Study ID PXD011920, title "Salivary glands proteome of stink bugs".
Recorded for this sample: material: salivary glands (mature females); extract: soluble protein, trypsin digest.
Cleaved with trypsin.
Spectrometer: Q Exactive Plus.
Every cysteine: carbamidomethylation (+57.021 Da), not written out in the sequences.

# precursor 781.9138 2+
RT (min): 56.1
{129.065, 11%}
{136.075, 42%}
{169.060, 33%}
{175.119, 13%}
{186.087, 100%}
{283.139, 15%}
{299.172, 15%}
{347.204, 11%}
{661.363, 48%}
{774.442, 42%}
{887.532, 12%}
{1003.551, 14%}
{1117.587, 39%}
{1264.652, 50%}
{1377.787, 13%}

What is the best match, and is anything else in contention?
GQIFDDLLSNLTAR
Estimated confidence: secure, 99%
Other contenders: n/a

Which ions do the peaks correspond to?
175.119  y1 +R
347.204  y3 +TA
661.363  y6 +SNL
774.442  y7 +L
887.532  y8 +L
1117.587  y10 +DD
1264.652  y11 +F
186.087  b2 +GQ
299.172  b3 +I
169.060  b2-17

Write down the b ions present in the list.
b2 and b3.

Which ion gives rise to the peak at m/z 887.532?
The peak at m/z 887.532 comes from y8, that is, the last 8 residues (LLSNLTAR), charge 1+.